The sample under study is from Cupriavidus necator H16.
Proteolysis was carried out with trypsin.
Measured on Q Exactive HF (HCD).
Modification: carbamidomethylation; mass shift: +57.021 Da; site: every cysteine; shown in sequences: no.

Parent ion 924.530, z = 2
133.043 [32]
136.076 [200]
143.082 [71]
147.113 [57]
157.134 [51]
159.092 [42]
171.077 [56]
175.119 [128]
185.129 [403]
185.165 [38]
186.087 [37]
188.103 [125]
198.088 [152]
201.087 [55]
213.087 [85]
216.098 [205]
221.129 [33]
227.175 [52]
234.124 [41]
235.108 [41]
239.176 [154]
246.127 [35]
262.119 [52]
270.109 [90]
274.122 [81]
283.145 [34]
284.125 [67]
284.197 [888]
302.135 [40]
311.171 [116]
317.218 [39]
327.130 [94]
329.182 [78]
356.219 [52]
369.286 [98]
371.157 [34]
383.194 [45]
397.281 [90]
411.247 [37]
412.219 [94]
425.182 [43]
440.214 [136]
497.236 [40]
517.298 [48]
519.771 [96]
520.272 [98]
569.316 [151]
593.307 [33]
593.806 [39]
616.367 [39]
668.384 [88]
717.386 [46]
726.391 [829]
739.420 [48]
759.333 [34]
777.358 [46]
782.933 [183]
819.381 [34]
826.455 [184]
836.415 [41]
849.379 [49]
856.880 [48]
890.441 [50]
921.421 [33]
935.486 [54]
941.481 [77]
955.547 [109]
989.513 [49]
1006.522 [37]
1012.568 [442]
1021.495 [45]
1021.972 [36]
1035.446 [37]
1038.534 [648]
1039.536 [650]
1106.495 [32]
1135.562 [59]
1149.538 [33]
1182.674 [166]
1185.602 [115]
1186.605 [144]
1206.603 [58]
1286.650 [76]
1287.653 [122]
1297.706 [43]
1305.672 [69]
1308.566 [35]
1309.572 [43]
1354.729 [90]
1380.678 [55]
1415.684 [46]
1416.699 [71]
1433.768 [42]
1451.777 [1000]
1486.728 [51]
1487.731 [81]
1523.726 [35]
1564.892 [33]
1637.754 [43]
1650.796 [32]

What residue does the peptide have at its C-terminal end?
K = lysine.

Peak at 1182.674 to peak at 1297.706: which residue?
gap=115.032; residue=aspartate (D); residue mass=115.027

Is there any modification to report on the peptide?
No, none to report.

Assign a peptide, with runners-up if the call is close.
IAVLPGDGIGPEIVAEAVK (99%)

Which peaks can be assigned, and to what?
1451.777 y15, 284.197 b3, 726.391 y15^2, 1012.568 y10, 185.129 b2, 782.933 y16^2, 1182.674 y12, 440.214 internal PGDGI, 955.547 y9, 369.286 a4, 327.130 internal PGDG, 1354.729 y14, 397.281 b4, 270.109 internal PGD, 284.125 internal GPE, 147.113 y1, 201.087 internal AE, 157.134 a2, 517.298 y5, 717.386 y15-H2O^2, 383.194 internal LPGD, 1297.706 y13, 1433.768 y15-H2O, 497.236 internal PGDGIG, 317.218 y3, 616.367 y6

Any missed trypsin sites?
Count: 0.